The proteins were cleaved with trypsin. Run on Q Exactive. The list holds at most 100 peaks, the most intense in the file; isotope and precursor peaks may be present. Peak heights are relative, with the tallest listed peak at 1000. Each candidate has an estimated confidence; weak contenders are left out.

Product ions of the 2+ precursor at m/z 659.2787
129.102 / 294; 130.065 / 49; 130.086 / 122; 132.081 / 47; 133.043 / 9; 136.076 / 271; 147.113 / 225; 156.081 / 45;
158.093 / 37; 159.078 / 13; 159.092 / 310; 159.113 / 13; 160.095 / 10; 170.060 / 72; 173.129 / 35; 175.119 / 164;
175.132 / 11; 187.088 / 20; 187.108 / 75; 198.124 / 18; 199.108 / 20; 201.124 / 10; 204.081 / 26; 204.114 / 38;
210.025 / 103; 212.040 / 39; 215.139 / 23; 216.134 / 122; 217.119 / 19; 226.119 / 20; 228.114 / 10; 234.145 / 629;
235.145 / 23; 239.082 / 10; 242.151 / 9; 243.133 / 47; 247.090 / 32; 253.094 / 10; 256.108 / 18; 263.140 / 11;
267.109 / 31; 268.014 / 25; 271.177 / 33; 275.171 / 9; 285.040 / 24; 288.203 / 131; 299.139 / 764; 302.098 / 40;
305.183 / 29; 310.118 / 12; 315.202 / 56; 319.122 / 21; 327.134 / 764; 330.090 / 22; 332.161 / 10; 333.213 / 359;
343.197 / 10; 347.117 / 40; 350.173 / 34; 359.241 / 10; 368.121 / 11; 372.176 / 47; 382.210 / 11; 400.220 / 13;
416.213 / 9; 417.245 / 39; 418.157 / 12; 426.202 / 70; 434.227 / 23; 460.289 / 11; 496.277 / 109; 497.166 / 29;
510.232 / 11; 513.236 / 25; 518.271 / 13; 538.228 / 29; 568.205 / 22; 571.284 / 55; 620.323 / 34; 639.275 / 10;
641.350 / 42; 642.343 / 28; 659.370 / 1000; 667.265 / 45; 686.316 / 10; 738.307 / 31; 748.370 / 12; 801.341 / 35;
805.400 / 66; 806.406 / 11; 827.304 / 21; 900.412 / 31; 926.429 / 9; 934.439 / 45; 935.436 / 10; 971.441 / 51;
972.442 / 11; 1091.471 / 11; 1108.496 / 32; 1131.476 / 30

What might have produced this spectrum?
#1 WC(cam)AVN(deam)DHEASK - 0.99

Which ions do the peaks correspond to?
147.11,y1
234.15,y2
305.18,y3
434.23,y4
571.28,y5
686.32,y6
801.34,y7
900.41,y8
971.44,y9
1131.48,y10
347.12,b2
418.16,b3
129.10,y1-H2O
130.09,y1-NH3
216.13,y2-H2O
217.12,y2-NH3
416.21,y4-H2O
319.12,a2
368.12,int N(deam)DH
497.17,int N(deam)DHE
133.04,immonium C(cam)
159.09,immonium W
160.10,immonium W isotope
972.44,y9 isotope

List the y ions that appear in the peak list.
y1, y2, y3, y4, y5, y6, y7, y8, y9 and y10.

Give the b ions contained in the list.
b2 and b3.

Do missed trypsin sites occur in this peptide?
Count: 0.

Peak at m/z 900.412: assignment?
Peak m/z 900.412 -> y8: the last 8 residues (VNDHEASK), charge 1+.